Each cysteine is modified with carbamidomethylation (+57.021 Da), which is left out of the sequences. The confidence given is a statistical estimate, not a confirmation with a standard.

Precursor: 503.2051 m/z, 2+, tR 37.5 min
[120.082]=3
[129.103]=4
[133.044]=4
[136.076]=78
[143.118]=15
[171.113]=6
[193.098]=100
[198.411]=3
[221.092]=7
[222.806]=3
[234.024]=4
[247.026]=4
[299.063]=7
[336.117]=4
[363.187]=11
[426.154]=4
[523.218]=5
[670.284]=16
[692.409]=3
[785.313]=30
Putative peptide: GYDFCSEK (confidence 99%)
Modifications: only the fixed ones
Chemical formula: C43H60N10O16S
Calculated monoisotopic mass: 1004.3909 Da
Mass error: +4.7 ppm
Bond coverage: 4 of 7
Protein: Protein kinase C-binding protein NELL2 (Nell2, Q61220)
Protein positions: 400-407
Protein's organism: Mus musculus
Order not shown by the fragments: G1-Y2, S6-K8
Annotated peaks: 193.098 -> a2 | 136.076 -> Y immonium | 785.313 -> y6 | 670.284 -> y5 | 363.187 -> y3 | 221.092 -> b2 | 523.218 -> y4 | 336.117 -> b3 | 133.044 -> C(cam) immonium | 129.103 -> y1-H2O | 120.082 -> F immonium

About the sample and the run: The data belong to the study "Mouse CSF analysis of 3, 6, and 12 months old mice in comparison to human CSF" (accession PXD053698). The study's record names Homo sapiens and Mus musculus. Recorded for this sample: material: cerebrospinal fluid. The digesting enzyme was trypsin. MS2 spectra: HCD, acquired on Q Exactive.